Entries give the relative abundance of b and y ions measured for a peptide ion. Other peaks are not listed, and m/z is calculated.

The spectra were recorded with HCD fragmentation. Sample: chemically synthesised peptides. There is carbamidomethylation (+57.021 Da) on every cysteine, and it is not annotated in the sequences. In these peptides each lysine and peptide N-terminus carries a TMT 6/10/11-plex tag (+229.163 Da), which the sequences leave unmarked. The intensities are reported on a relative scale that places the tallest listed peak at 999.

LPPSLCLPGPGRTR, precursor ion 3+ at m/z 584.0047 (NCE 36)
<peaks>
Masse 1310.6997 Int. 20 = y12
Masse 1213.6470 Int. 10 = y11
Masse 1013.5309 Int. 40 = y9
Masse 1010.5906 Int. 120 = b7
Masse 897.5065 Int. 270 = b6
Masse 853.5002 Int. 60 = y8
Masse 788.4476 Int. 60 = b13^2
Masse 740.4162 Int. 559 = y7
Masse 737.9237 Int. 30 = b12^2
Masse 737.4759 Int. 340 = b5
Masse 704.3799 Int. 999 = y13^2
Masse 655.8535 Int. 180 = y12^2
Masse 643.3634 Int. 90 = y6
Masse 624.3918 Int. 310 = b4
Masse 586.3420 Int. 60 = y5
Masse 563.8111 Int. 20 = y10^2
Masse 507.2691 Int. 40 = y9^2
Masse 440.3070 Int. 50 = b2
Masse 427.2538 Int. 70 = y8^2
Masse 370.7117 Int. 420 = y7^2
Masse 343.2543 Int. 519 = b1
Masse 322.1854 Int. 20 = y6^2
Masse 293.6746 Int. 40 = y5^2
Masse 276.1666 Int. 30 = y2
Masse 175.1190 Int. 280 = y1
</peaks>

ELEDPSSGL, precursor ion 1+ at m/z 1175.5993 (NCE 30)
<peaks>
Masse 1044.5046 Int. 30 = b8
Masse 987.4832 Int. 30 = b7
Masse 900.4512 Int. 50 = b6
Masse 813.4192 Int. 20 = b5
Masse 716.3664 Int. 999 = b4
Masse 601.3395 Int. 170 = b3
Masse 472.2969 Int. 110 = b2
Masse 460.2402 Int. 40 = y5
Masse 359.2128 Int. 130 = b1
</peaks>

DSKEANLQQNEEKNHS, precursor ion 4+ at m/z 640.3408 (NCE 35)
<peaks>
Masse 1214.5963 Int. 37 = y8
Masse 1086.5377 Int. 55 = y7
Masse 972.4948 Int. 74 = y6
Masse 922.9731 Int. 37 = b12^2
Masse 858.4518 Int. 74 = b11^2
Masse 843.4522 Int. 92 = y5
Masse 793.9305 Int. 111 = b10^2
Masse 785.3946 Int. 37 = y11^2
Masse 772.7515 Int. 389 = b14^3
Masse 738.7220 Int. 37 = y15^3
Masse 736.9091 Int. 185 = b9^2
Masse 734.7372 Int. 240 = b13^3
Masse 714.4096 Int. 92 = y4
Masse 672.8798 Int. 518 = b8^2
Masse 608.8505 Int. 611 = b7^2
Masse 552.3085 Int. 999 = b6^2
Masse 543.7725 Int. 74 = y7^2
Masse 495.2870 Int. 259 = b5^2
Masse 486.7510 Int. 37 = y6^2
Masse 459.7685 Int. 222 = b4^2
Masse 432.2292 Int. 19 = b2
Masse 422.2297 Int. 74 = y5^2
Masse 395.2472 Int. 111 = b3^2
Masse 357.7084 Int. 55 = y4^2
Masse 357.1517 Int. 92 = y3
Masse 345.1971 Int. 111 = b1
Masse 243.1088 Int. 222 = y2
</peaks>

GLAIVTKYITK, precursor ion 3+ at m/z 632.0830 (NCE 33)
<peaks>
Masse 804.5287 Int. 160 = y10^2
Masse 784.5130 Int. 90 = b6
Masse 759.9866 Int. 330 = b10^2
Masse 753.4708 Int. 490 = y4
Masse 747.9866 Int. 619 = y9^2
Masse 712.4681 Int. 380 = y8^2
Masse 709.4628 Int. 769 = b9^2
Masse 683.4653 Int. 290 = b5
Masse 655.9260 Int. 689 = y7^2
Masse 652.9208 Int. 999 = b8^2
Masse 606.3918 Int. 639 = y6^2
Masse 590.4075 Int. 559 = y3
Masse 584.3969 Int. 480 = b4
Masse 571.3891 Int. 919 = b7^2
Masse 555.8680 Int. 280 = y5^2
Masse 477.3234 Int. 679 = y2
Masse 471.3128 Int. 370 = b3
Masse 400.2757 Int. 360 = b2
Masse 376.2757 Int. 410 = y1
Masse 287.1917 Int. 260 = b1
</peaks>

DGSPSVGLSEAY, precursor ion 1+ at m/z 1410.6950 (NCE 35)
<peaks>
Masse 1229.6211 Int. 170 = b11
Masse 1158.5840 Int. 330 = b10
Masse 1029.5414 Int. 230 = b9
Masse 942.5094 Int. 390 = b8
Masse 922.4517 Int. 110 = y9
Masse 829.4253 Int. 749 = b7
Masse 772.4039 Int. 579 = b6
Masse 738.3668 Int. 20 = y7
Masse 673.3354 Int. 819 = b5
Masse 586.3034 Int. 60 = b4
Masse 489.2506 Int. 999 = b3
Masse 402.2186 Int. 270 = b2
Masse 345.1971 Int. 420 = b1
Masse 253.1183 Int. 30 = y2
Masse 182.0812 Int. 20 = y1
</peaks>

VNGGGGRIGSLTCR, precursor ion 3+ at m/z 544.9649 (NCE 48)
<peaks>
Masse 806.4189 Int. 160 = y7
Masse 693.3348 Int. 380 = y6
Masse 652.8281 Int. 30 = y13^2
Masse 649.8726 Int. 30 = b12^2
Masse 636.3134 Int. 80 = y5
Masse 614.3459 Int. 80 = b5
Masse 557.3245 Int. 120 = b4
Masse 549.2814 Int. 70 = y4
Masse 542.8067 Int. 180 = b10^2
Masse 500.3030 Int. 120 = b3
Masse 499.2906 Int. 40 = b9^2
Masse 443.2816 Int. 140 = b2
Masse 436.1973 Int. 110 = y3
Masse 414.2379 Int. 90 = b7^2
Masse 335.1496 Int. 120 = y2
Masse 329.2386 Int. 250 = b1
Masse 175.1190 Int. 999 = y1
</peaks>

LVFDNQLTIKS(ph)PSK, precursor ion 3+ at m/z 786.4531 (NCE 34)
<peaks>
Masse 1197.7008 Int. 50 = y6
Masse 1084.6168 Int. 40 = y5
Masse 1059.6036 Int. 60 = b7
Masse 991.5418 Int. 60 = b13^2
Masse 946.5195 Int. 70 = b6
Masse 899.4995 Int. 40 = b11^2
Masse 827.4707 Int. 70 = y10^2
Masse 818.4610 Int. 70 = b5
Masse 816.0002 Int. 210 = b10^2
Masse 706.4199 Int. 60 = y8^2
Masse 704.4180 Int. 310 = b4
Masse 589.3911 Int. 60 = b3
Masse 560.3605 Int. 999 = y3
Masse 542.8120 Int. 70 = y5^2
Masse 463.3078 Int. 110 = y2
Masse 442.3227 Int. 290 = b2
Masse 376.2757 Int. 390 = y1
Masse 343.2543 Int. 410 = b1
</peaks>

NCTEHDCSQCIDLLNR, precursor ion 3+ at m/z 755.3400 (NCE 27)
<peaks>
Masse 1393.6199 Int. 150 = y11
Masse 1278.5929 Int. 140 = y10
Masse 1118.5623 Int. 230 = y9
Masse 1031.5303 Int. 220 = y8
Masse 988.4291 Int. 80 = b14^2
Masse 986.4199 Int. 40 = b6
Masse 931.8871 Int. 230 = b13^2
Masse 903.4717 Int. 430 = y7
Masse 875.3450 Int. 619 = b12^2
Masse 871.3929 Int. 160 = b5
Masse 817.8316 Int. 110 = b11^2
Masse 765.8430 Int. 320 = y12^2
Masse 761.2896 Int. 430 = b10^2
Masse 743.4410 Int. 260 = y6
Masse 734.3340 Int. 519 = b4
Masse 681.2742 Int. 440 = b9^2
Masse 639.8001 Int. 40 = y10^2
Masse 630.3569 Int. 500 = y5
Masse 617.2449 Int. 250 = b8^2
Masse 605.2914 Int. 100 = b3
Masse 573.7289 Int. 609 = b7^2
Masse 515.3300 Int. 579 = y4
Masse 504.2438 Int. 30 = b2
Masse 493.7136 Int. 999 = b6^2
Masse 436.2001 Int. 350 = b5^2
Masse 402.2459 Int. 140 = y3
Masse 289.1619 Int. 170 = y2
Masse 175.1190 Int. 170 = y1
</peaks>

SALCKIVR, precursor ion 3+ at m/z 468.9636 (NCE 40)
<peaks>
Masse 1018.6119 Int. 80 = b5
Masse 904.5600 Int. 40 = y5
Masse 661.3541 Int. 150 = b4
Masse 566.3516 Int. 290 = b6^2
Masse 544.8442 Int. 150 = y7^2
Masse 509.8096 Int. 999 = b5^2
Masse 509.3257 Int. 140 = y6^2
Masse 501.3234 Int. 300 = b3
Masse 452.7836 Int. 60 = y5^2
Masse 388.2393 Int. 500 = b2
Masse 387.2714 Int. 60 = y3
Masse 317.2022 Int. 170 = b1
Masse 274.1874 Int. 90 = y2
Masse 175.1190 Int. 949 = y1
</peaks>

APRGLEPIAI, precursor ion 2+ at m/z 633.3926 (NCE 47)
<peaks>
Masse 1063.6461 Int. 10 = b8
Masse 965.5778 Int. 40 = y9
Masse 950.5621 Int. 40 = b7
Masse 853.5093 Int. 210 = b6
Masse 724.4667 Int. 60 = b5
Masse 611.3827 Int. 60 = b4
Masse 567.8453 Int. 20 = b9^2
Masse 554.3612 Int. 80 = b3
Masse 532.3267 Int. 120 = b8^2
Masse 483.2926 Int. 10 = y9^2
Masse 475.7847 Int. 999 = b7^2
Masse 427.2583 Int. 819 = b6^2
Masse 398.2601 Int. 40 = b2
Masse 362.7370 Int. 190 = b5^2
Masse 301.2073 Int. 769 = b1
Masse 203.1390 Int. 220 = y2
Masse 132.1019 Int. 410 = y1
</peaks>

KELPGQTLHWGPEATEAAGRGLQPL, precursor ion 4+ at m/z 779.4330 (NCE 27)
<peaks>
Masse 1466.7598 Int. 60 = y15
Masse 1409.7383 Int. 50 = y14
Masse 1325.8193 Int. 20 = b8
Masse 1183.6429 Int. 40 = y12
Masse 1143.5850 Int. 40 = y22^2
Masse 1117.1045 Int. 10 = b16^2
Masse 1112.6058 Int. 80 = y11
Masse 1011.5582 Int. 70 = y10
Masse 1002.0594 Int. 20 = b14^2
Masse 966.5408 Int. 10 = b13^2
Masse 962.8591 Int. 909 = b23^3
Masse 920.1729 Int. 140 = b22^3
Masse 895.4526 Int. 30 = y17^2
Masse 882.5156 Int. 130 = y9
Masse 863.4710 Int. 40 = b20^3
Masse 853.4932 Int. 110 = b11^2
Masse 829.5547 Int. 10 = b3
Masse 826.9232 Int. 70 = y16^2
Masse 824.9824 Int. 70 = b10^2
Masse 811.4785 Int. 140 = y8
Masse 792.4302 Int. 110 = b18^3
Masse 768.7512 Int. 250 = b17^3
Masse 745.0721 Int. 260 = b16^3
Masse 740.4413 Int. 130 = y7
Masse 731.9427 Int. 460 = b9^2
Masse 705.3728 Int. 60 = y14^2
Masse 702.0579 Int. 120 = b15^3
Masse 683.4199 Int. 10 = y6
Masse 668.3754 Int. 310 = b14^3
Masse 663.4133 Int. 240 = b8^2
Masse 644.6963 Int. 200 = b13^3
Masse 606.8713 Int. 70 = b7^2
Masse 601.6821 Int. 40 = b12^3
Masse 569.3312 Int. 340 = b11^3
Masse 556.3474 Int. 20 = b6^2
Masse 550.3240 Int. 180 = b10^3
Masse 527.3188 Int. 10 = y5
Masse 488.2976 Int. 270 = b9^3
Masse 415.2810 Int. 150 = b3^2
Masse 358.7390 Int. 50 = b2^2
Masse 357.2133 Int. 40 = y3
Masse 229.1547 Int. 999 = y2
Masse 132.1019 Int. 20 = y1
</peaks>

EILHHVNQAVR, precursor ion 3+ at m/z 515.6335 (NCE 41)
<peaks>
Masse 960.5122 Int. 32 = y8
Masse 859.4988 Int. 16 = b5
Masse 823.4533 Int. 206 = y7
Masse 722.4398 Int. 428 = b4
Masse 686.3944 Int. 698 = y6
Masse 600.8380 Int. 32 = b8^2
Masse 587.3260 Int. 634 = y5
Masse 585.3809 Int. 999 = b3
Masse 537.3018 Int. 48 = y9^2
Masse 536.8087 Int. 48 = b7^2
Masse 480.7597 Int. 32 = y8^2
Masse 479.7872 Int. 48 = b6^2
Masse 472.2969 Int. 777 = b2
Masse 430.2530 Int. 95 = b5^2
Masse 412.2303 Int. 143 = y7^2
Masse 361.7236 Int. 32 = b4^2
Masse 359.2128 Int. 507 = b1
Masse 345.2245 Int. 48 = y3
Masse 274.1874 Int. 32 = y2
Masse 175.1190 Int. 476 = y1
</peaks>

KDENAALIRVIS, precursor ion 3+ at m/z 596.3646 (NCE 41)
<peaks>
Masse 1200.6583 Int. 60 = y11
Masse 1087.6147 Int. 50 = b6
Masse 1085.6313 Int. 110 = y10
Masse 1016.5777 Int. 20 = b5
Masse 956.5887 Int. 70 = y9
Masse 945.5406 Int. 10 = b4
Masse 842.5458 Int. 50 = y8
Masse 784.9799 Int. 20 = b10^2
Masse 771.5087 Int. 90 = y7
Masse 702.4550 Int. 30 = b2
Masse 700.4716 Int. 60 = y6
Masse 657.3951 Int. 150 = b8^2
Masse 600.8531 Int. 609 = b7^2
Masse 544.3110 Int. 999 = b6^2
Masse 508.7925 Int. 440 = b5^2
Masse 474.3035 Int. 50 = y4
Masse 473.2739 Int. 250 = b4^2
Masse 416.2525 Int. 160 = b3^2
Masse 351.7312 Int. 579 = b2^2
Masse 294.2177 Int. 60 = b1^2
Masse 219.1339 Int. 40 = y2
Masse 106.0499 Int. 10 = y1
</peaks>